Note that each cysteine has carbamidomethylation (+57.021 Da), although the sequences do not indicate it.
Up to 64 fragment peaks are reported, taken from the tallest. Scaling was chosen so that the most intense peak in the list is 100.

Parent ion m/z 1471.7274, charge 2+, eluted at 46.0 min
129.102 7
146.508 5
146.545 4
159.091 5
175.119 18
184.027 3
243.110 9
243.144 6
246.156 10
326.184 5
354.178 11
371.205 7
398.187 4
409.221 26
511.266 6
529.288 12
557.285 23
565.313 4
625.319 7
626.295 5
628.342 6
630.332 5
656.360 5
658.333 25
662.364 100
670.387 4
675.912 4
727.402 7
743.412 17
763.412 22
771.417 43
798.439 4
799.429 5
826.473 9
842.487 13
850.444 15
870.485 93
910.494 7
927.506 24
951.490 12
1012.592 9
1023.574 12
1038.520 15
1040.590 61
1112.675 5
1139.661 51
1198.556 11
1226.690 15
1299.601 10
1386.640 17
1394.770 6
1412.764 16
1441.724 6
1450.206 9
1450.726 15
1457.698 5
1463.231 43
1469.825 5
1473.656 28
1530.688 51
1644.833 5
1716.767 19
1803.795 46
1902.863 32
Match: KNGAWTLVGIVSWGSSTCSTSTPGVYAR
Confidence in the match: very strong
Precursor error: +0.3 ppm; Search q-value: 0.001; Residues the ladder does not order: K1-N2, G3-A4, G24-V25
Fragment ions: 175.119: y1+ +R; 246.156: y2+ +A; 409.221: y3+ +Y; 565.313: y5+ +GV; 662.364: y6+ +P; 763.412: y7+ +T; 850.444: y8+ +S; 951.490: y9+ +T; 1038.520: y10+ +S; 1198.556: y11+ +C; 1299.601: y12+ +T; 1386.640: y13+ +S; 1473.656: y14+ +S; 1530.688: y15+ +G; 1716.767: y16+ +W; 1803.795: y17+ +S; 1902.863: y18+ +V; 243.144: b2+ +KN; 371.205: b4+ +GA; 557.285: b5+ +W; 658.333: b6+ +T; 771.417: b7+ +L; 870.485: b8+ +V; 927.506: b9+ +G; 1040.590: b10+ +I; 1139.661: b11+ +V; 1226.690: b12+ +S; 1412.764: b13+ +W; 354.178: b4-NH3+; 1023.574: b10-NH3+; 1394.770: b13-H2O+; 529.288: a5+; 842.487: a8+; 1012.592: a10+; 1463.231: parent-NH3++; 243.110: int NGA; 159.091: Imm-W

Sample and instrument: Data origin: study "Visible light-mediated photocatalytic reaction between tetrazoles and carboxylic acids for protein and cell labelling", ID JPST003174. Enzymatic digestion was performed using trypsin. Ion dissociation was performed by HCD.